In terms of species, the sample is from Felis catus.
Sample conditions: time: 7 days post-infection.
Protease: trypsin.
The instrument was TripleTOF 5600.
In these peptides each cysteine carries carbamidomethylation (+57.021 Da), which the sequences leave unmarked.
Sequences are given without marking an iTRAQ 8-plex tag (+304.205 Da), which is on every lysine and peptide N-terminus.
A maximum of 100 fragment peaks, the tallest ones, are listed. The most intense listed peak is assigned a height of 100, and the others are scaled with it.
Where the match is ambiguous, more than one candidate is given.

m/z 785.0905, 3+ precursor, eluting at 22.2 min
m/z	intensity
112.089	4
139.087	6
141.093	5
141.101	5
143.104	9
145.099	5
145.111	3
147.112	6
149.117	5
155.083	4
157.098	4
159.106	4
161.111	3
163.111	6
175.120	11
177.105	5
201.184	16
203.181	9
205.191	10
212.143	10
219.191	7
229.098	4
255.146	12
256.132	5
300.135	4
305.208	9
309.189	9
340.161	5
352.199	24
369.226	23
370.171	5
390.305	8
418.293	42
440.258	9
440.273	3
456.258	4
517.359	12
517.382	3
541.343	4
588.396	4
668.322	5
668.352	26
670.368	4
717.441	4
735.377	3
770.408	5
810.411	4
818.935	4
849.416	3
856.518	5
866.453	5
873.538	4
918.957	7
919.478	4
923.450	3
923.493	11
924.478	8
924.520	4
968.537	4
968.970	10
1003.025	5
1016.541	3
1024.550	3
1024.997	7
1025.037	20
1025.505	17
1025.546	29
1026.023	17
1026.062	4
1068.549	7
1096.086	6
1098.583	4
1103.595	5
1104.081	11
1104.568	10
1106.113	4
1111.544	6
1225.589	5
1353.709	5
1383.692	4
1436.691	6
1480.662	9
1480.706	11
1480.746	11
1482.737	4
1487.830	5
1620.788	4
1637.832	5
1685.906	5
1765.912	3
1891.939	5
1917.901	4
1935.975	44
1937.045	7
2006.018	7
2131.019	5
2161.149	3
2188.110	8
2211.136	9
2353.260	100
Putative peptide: IVAERPGTNSTGPTPMAPPR [near certain, 99%]
Formula: C94[13C]7H169N30[15N]O31S
Calculated monoisotopic mass: 2352.2527 Da
Mass error: -1.3 ppm
Backbone bonds with an ion: 14 of 19
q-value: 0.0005
Protein match: Tripartite motif containing 28 (TRIM28, A0ABI8AP92)
Order not fixed by the main ion series: G7-T8, S10-T11, P13-T14, P15-M16
Identified fragments: 175.120 [y1], 369.226 [y3], 440.258 [y4], 668.352 [y6], 866.453 [y8], 923.493 [y9], 1111.544 [y11], 1225.589 [y12], 1383.692 [y14], 1480.706 [y15], 918.957 [y18(2+)], 1935.975 [y19], 418.293 [b1], 517.359 [b2], 588.396 [b3], 717.441 [b4], 873.538 [b5], 1487.830 [b12], 1685.906 [b14], 255.146 [y2-NH3], 352.199 [y3-NH3], 849.416 [y8-NH3], 810.411 [y16-NH3(2+)], 856.518 [b5-NH3], 1765.912 [b15-NH3], 2161.149 [b19-H2O], 390.305 [a1], 2353.260 [prec], 300.135 [internal PMA], 370.171 [internal PGTN], 456.258 [internal VAER]